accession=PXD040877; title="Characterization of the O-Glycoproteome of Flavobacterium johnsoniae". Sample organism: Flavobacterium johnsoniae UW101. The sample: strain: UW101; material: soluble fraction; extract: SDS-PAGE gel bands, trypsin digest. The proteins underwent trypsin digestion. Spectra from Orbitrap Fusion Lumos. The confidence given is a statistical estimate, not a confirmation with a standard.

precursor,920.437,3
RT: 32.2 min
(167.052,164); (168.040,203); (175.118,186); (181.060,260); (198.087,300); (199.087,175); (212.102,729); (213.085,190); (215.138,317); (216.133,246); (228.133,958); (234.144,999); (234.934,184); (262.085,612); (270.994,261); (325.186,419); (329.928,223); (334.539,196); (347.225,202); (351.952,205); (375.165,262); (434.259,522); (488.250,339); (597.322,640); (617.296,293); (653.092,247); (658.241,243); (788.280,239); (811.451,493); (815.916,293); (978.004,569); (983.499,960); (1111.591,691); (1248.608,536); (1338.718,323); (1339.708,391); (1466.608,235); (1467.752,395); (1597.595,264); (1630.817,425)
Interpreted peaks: y2 234.14, y3 347.23, y4 434.26, y5 597.32, y7 811.45, y9 983.50, y10 1111.59, y12 1338.72, y13 1467.75, y14 1630.82, y14++ 815.92, y17++ 978.00, b2 228.13, b3 375.17, y2-H2O 216.13, b7-NH3 788.28, internal PN 212.10, internal DP 213.09, internal TL 215.14, internal NM[+15.9949] 262.09, internal PNL 325.19, internal PNLY 488.25
ID: INM[+15.9949]NSNDPNLYEVQKGDTLYSISK (0.99)
Mods: oxidation on M3 | Chemical formula: C118H187N31O43S | Theoretical neutral mass: 2758.3120 Da | Share of listed intensity explained: 70% | Bonds covered: 13 of 23 | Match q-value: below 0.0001 | Protein's organism: Flavobacterium johnsoniae | Measured neutral mass: 2758.289 Da